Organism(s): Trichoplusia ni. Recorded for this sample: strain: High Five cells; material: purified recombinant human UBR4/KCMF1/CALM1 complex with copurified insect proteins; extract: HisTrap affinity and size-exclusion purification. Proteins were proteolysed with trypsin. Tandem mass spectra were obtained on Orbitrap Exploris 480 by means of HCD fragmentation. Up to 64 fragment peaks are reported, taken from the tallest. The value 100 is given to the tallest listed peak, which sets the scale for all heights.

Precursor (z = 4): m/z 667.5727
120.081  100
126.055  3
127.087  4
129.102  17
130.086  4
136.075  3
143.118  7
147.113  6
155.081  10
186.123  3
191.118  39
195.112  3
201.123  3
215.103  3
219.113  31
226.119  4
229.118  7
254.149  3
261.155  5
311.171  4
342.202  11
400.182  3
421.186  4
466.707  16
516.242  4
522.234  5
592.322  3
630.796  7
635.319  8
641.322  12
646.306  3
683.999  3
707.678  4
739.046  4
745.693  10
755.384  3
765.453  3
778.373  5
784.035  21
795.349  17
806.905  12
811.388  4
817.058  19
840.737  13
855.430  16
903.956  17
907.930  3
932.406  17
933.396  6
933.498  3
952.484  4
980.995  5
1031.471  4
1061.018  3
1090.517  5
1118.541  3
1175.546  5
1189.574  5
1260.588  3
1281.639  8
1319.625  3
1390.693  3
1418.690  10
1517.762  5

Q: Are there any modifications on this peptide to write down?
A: Modified: yes (carbamidomethylation on C18 and carbamidomethylation on C21).

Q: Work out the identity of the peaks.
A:
120.081 F immonium
129.102 y1-18
130.086 y1-17
136.075 Y immonium
147.113 y1
191.118 a2
201.123 int. ID-28
215.103 int. VD
219.113 b2
229.118 int. ID
261.155 y2
400.182 int. AVDN
421.186 y3
466.707 y7(2+)
516.242 y8(2+)
522.234 y4
630.796 y11(2+)
635.319 y5
646.306 y16(3+)
683.999 y17(3+)
707.678 y18(3+)
745.693 y19(3+)
784.035 y20(3+)
795.349 y6
817.058 y21(3+)
840.737 y22(3+)
932.406 y7
1031.471 y8
1061.018 y18(2+)
1175.546 y20(2+)
1260.588 y11

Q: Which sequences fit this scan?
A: FAVDNAIYREIDASAVHC(cam)LTC(cam)NK (99%)